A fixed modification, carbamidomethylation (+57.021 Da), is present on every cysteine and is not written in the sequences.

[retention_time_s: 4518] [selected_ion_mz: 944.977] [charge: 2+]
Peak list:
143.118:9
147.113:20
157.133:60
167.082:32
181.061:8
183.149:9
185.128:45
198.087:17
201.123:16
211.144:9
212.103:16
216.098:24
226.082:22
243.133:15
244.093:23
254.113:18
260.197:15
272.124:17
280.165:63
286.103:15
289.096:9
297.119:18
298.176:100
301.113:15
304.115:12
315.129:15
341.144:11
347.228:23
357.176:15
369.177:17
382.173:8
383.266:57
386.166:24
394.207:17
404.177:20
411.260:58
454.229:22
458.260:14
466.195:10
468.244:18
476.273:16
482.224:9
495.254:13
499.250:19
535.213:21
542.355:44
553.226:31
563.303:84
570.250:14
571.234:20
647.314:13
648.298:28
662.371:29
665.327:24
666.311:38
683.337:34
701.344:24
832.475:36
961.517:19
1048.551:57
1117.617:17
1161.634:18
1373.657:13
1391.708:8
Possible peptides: {"ALENANDISEGLVSESLK": 0.99}
Calculated mass: 1887.9426 Da; Cleavages seen: 12 of 17; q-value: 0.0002; Neutral mass: 1887.939 Da; Order not fixed by the main ion series: A1-L2, E3-A5, N6-D7, G11-L12
Marked peaks: 147.113 -> y1 | 260.197 -> y2 | 347.228 -> y3 | 476.273 -> y4 | 563.303 -> y5 | 662.371 -> y6 | 832.475 -> y8 | 961.517 -> y9 | 1048.551 -> y10 | 1161.634 -> y11 | 185.128 -> b2 | 499.250 -> b5 | 458.260 -> y4-H2O | 482.224 -> b5-NH3 | 157.133 -> a2 | 286.103 -> int. SES-H2O | 297.119 -> int. ENA-H2O | 301.113 -> int. AND | 304.115 -> int. SES | 315.129 -> int. ENA | 357.176 -> int. LEN

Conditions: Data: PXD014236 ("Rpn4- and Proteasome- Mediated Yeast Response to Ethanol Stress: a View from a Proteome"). Material from Saccharomyces cerevisiae was analysed. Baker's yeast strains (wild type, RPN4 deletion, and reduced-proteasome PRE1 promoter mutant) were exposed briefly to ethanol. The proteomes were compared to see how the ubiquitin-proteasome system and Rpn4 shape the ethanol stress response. The sample: medium: YPD. Protein cleavage by trypsin. MS instrument: Q Exactive HF.